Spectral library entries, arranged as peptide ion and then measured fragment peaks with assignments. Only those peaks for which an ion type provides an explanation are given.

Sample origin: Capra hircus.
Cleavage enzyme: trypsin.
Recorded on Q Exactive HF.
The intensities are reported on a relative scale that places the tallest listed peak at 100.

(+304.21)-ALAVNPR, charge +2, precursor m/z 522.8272
255.145:100 [y2-NH3+],
376.246:66 [b1+],
560.367:62 [b3+],
669.405:53 [y6+],
272.172:52 [y2+],
489.331:46 [b2+],
369.188:41 [y3-NH3+],
556.321:39 [y5+],
175.119:27 [y1+],
485.283:17 [y4+],
112.087:17 [Imm-R-NH3],
659.438:16 [b4+],
185.128:15 [internal-LA],
158.093:14 [y1-NH3+],
386.215:14 [y3+],
773.476:12 [b5+],
305.210:10 [tag ion]
Est. probability: 99%

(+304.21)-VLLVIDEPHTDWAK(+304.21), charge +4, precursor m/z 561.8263
404.278:100 [b1+],
517.361:83 [b2+],
451.314:38 [y1+],
235.119:36 [internal-PH],
110.071:34 [Imm-H],
630.445:33 [b3+],
305.211:19 [tag ion],
708.428:19 [y3+],
207.123:16 [internal-PH-CO],
579.806:15 [y7++],
451.193:14 [internal-PHTD],
522.272:14 [y6-H2O++],
522.359:13 [y2+],
376.281:12 [a1+],
531.286:12 [y6++],
823.462:11 [y4+],
227.175:10 [internal-LL],
729.516:10 [b4+],
354.713:8 [y3++]
Est. probability: 99%

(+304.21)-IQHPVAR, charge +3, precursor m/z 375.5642
110.071:100 [Imm-H],
442.277:46 [y4+],
418.292:35 [b1+],
175.119:25 [y1+],
101.071:19 [Imm-Q],
169.134:17 [internal-PV-CO],
345.225:12 [y3+],
546.349:11 [b2+],
197.128:9 [internal-PV],
246.157:8 [y2+],
425.253:7 [y4-NH3+],
229.130:6 [y2-NH3+],
390.298:6 [a1+],
158.093:6 [y1-NH3+],
221.644:5 [y4++],
579.336:4 [y5+],
268.165:3 [internal-PVA],
112.087:3 [Imm-R-NH3],
518.360:3 [a2+],
424.267:3 [y4-H2O+]
Est. probability: 99%